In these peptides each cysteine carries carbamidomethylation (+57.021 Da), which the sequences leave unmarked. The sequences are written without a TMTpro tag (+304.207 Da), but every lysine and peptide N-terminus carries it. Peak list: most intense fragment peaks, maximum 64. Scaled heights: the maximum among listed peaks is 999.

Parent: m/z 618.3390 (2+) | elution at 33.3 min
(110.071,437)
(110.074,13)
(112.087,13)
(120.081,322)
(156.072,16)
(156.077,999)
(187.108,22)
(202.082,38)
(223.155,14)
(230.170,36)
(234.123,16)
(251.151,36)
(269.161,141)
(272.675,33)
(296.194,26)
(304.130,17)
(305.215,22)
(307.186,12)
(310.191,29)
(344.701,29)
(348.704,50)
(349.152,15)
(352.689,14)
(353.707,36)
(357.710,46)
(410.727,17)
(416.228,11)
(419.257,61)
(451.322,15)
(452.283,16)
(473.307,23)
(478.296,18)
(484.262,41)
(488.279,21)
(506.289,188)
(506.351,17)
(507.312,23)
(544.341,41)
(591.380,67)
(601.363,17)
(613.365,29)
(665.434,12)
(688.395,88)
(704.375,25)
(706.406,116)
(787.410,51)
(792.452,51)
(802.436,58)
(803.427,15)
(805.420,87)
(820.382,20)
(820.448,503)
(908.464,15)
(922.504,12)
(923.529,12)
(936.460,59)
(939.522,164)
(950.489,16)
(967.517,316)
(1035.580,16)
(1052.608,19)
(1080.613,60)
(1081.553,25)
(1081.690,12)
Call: NSISNFLH (0.99)
Modified residues: only the fixed ones
Chemical formula: C49[13C]7H87N13[15N]2O16
Matched intensity: 78%
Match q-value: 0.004
Protein: Acetyl-CoA carboxylase 1 (Acaca, Q5SWU9)
Position in protein: 645-652
Organism: Mus musculus
Peptide ends: one end was not made by the enzyme
Residues the ladder does not order: I3-S4
Identified fragments:
(110.071,437) (imm. H)
(110.074,13) (?)
(112.087,13) (?)
(120.081,322) (imm. F)
(156.072,16) (?)
(156.077,999) (y(1))
(187.108,22) (?)
(202.082,38) (int SN)
(223.155,14) (?)
(230.170,36) (?)
(234.123,16) (?)
(251.151,36) (y(2)-H2O)
(269.161,141) (y(2))
(272.675,33) (?)
(296.194,26) (?)
(304.130,17) (?)
(305.215,22) (intact tag)
(307.186,12) (?)
(310.191,29) (?)
(344.701,29) (?)
(348.704,50) (?)
(349.152,15) (int SNF)
(352.689,14) (?)
(353.707,36) (?)
(357.710,46) (?)
(410.727,17) (?)
(416.228,11) (y(3))
(419.257,61) (b(1))
(451.322,15) (?)
(452.283,16) (?)
(473.307,23) (?)
(478.296,18) (a(2))
(484.262,41) (?)
(488.279,21) (b(2)-H2O)
(506.289,188) (b(2))
(506.351,17) (?)
(507.312,23) (?)
(544.341,41) (?)
(591.380,67) (a(3))
(601.363,17) (b(3)-H2O)
(613.365,29) (?)
(665.434,12) (?)
(688.395,88) (b(4)-H2O)
(704.375,25) (?)
(706.406,116) (b(4))
(787.410,51) (?)
(792.452,51) (a(5))
(802.436,58) (b(5)-H2O)
(803.427,15) (b(5)-NH3)
(805.420,87) (?)
(820.382,20) (?)
(820.448,503) (b(5))
(908.464,15) (?)
(922.504,12) (?)
(923.529,12) (?)
(936.460,59) (?)
(939.522,164) (a(6))
(950.489,16) (b(6)-NH3)
(967.517,316) (b(6))
(1035.580,16) (?)
(1052.608,19) (?)
(1080.613,60) (?)
(1081.553,25) (?)
(1081.690,12) (?)

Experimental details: The analysed material came from Mus musculus. Experimental condition: extract: streptavidin-enriched biotinylated proteins; fraction: fraction 6. Digestion: trypsin. Fragmentation | HCD.